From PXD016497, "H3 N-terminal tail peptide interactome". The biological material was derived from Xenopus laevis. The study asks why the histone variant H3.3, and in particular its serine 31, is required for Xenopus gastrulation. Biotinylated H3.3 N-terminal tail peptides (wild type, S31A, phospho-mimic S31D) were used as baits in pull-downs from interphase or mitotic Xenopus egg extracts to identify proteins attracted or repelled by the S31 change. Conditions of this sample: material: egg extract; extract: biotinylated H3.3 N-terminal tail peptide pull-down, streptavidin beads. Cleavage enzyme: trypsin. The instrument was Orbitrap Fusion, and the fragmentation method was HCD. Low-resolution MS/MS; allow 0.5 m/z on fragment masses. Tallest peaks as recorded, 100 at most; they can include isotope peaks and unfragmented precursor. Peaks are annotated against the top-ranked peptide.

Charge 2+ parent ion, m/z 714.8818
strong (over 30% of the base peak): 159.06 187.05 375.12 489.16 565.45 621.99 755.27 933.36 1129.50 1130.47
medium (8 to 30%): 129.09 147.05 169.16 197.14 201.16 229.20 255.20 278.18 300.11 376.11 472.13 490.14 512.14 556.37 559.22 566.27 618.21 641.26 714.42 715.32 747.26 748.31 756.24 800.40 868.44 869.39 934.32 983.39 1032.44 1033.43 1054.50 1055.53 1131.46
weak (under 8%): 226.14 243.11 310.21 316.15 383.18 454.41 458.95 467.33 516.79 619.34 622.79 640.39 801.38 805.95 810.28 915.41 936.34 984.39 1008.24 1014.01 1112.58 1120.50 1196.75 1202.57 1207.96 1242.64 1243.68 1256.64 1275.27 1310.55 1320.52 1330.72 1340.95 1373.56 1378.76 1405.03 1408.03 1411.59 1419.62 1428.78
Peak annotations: 565.45 (y9^2), 1129.50 (y9), 187.05 (b2), 375.12 (y3), 933.36 (y7), 621.99 (y10^2), 934.32 (y7 13C), 169.16 (b2-18), 147.05 (y1), 618.21 (y5), 490.14 (y4), 300.11 (b3), 129.09 (y1-18), 747.26 (y6), 1032.44 (y8), 376.11 (y3 13C), 1054.50 (b9), 278.18 (y2), 556.37 (y9-18^2), 748.31 (y6 13C), 472.13 (y4-18), 1242.64 (y10), 467.33 (y7^2), 1243.68 (y10 13C), 516.79 (y8^2), 619.34 (y5 13C), 915.41 (y7-18), 1112.58 (y9-17)
Sequences that fit:
#1 SVLPVWEKDPMK (very high)
Mods: none | Elemental formula: C66H105N15O18S | Calculated monoisotopic mass: 1427.7483 Da | Error: +0.5 ppm | Share of listed intensity explained: 57% | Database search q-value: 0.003 | Specificity: one end was not made by the enzyme